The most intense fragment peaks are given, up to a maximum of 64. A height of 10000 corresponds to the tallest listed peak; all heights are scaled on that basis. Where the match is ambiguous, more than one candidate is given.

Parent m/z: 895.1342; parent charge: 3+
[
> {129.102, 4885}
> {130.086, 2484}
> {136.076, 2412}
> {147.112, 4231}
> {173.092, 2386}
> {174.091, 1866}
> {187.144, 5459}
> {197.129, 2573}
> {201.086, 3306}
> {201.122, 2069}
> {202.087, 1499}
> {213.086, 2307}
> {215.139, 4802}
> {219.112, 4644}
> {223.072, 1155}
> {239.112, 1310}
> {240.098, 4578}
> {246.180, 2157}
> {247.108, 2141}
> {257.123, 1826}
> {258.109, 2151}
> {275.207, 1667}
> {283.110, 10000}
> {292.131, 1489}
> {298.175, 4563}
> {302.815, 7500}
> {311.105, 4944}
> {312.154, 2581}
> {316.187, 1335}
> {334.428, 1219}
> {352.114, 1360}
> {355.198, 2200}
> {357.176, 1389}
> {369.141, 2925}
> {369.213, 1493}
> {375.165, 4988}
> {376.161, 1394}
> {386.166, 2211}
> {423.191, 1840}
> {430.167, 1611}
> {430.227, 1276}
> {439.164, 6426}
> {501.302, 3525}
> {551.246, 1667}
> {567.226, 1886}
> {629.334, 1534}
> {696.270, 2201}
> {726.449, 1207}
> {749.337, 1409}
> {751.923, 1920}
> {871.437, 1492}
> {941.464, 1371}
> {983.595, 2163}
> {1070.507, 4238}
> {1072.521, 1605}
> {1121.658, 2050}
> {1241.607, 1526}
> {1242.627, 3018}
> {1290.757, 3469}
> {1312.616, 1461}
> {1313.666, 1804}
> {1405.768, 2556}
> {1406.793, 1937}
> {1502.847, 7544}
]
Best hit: M(ox)YQQEVTITAPN(deam)GLHTRPAAQLVK, low
Precursor neutral mass: 2682.381 Da
Identified fragments:
[
> {129.102, 4885} y1-H2O
> {130.086, 2484} y1-NH3
> {136.076, 2412} immonium Y
> {147.112, 4231} y1
> {173.092, 2386} unassigned
> {174.091, 1866} unassigned
> {187.144, 5459} unassigned
> {197.129, 2573} unassigned
> {201.086, 3306} unassigned
> {201.122, 2069} unassigned
> {202.087, 1499} unassigned
> {213.086, 2307} unassigned
> {215.139, 4802} unassigned
> {219.112, 4644} unassigned
> {223.072, 1155} unassigned
> {239.112, 1310} unassigned
> {240.098, 4578} unassigned
> {246.180, 2157} y2
> {247.108, 2141} b2-CH4SO
> {257.123, 1826} unassigned
> {258.109, 2151} unassigned
> {275.207, 1667} unassigned
> {283.110, 10000} a2
> {292.131, 1489} unassigned
> {298.175, 4563} int. TIT-H2O
> {302.815, 7500} unassigned
> {311.105, 4944} b2
> {312.154, 2581} unassigned
> {316.187, 1335} int. TIT
> {334.428, 1219} unassigned
> {352.114, 1360} unassigned
> {355.198, 2200} unassigned
> {357.176, 1389} int. QEV
> {369.141, 2925} unassigned
> {369.213, 1493} unassigned
> {375.165, 4988} b3-CH4SO
> {376.161, 1394} unassigned
> {386.166, 2211} int. QQE
> {423.191, 1840} unassigned
> {430.167, 1611} unassigned
> {430.227, 1276} unassigned
> {439.164, 6426} b3
> {501.302, 3525} unassigned
> {551.246, 1667} unassigned
> {567.226, 1886} b4
> {629.334, 1534} unassigned
> {696.270, 2201} b5
> {726.449, 1207} y7
> {749.337, 1409} unassigned
> {751.923, 1920} y14++
> {871.437, 1492} unassigned
> {941.464, 1371} unassigned
> {983.595, 2163} y9
> {1070.507, 4238} unassigned
> {1072.521, 1605} unassigned
> {1121.658, 2050} unassigned
> {1241.607, 1526} unassigned
> {1242.627, 3018} unassigned
> {1290.757, 3469} y12
> {1312.616, 1461} unassigned
> {1313.666, 1804} unassigned
> {1405.768, 2556} y13
> {1406.793, 1937} unassigned
> {1502.847, 7544} y14
]

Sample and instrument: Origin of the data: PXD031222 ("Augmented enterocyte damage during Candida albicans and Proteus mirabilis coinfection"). Species listed for the study: Candida albicans and Proteus mirabilis HI4320. Conditions of this sample: strain: HI4320; medium: KBM cell culture medium; treatment: none (unconditioned medium); time: 5 h. Protein cleavage by trypsin. Tandem mass spectra were obtained on Q Exactive HF.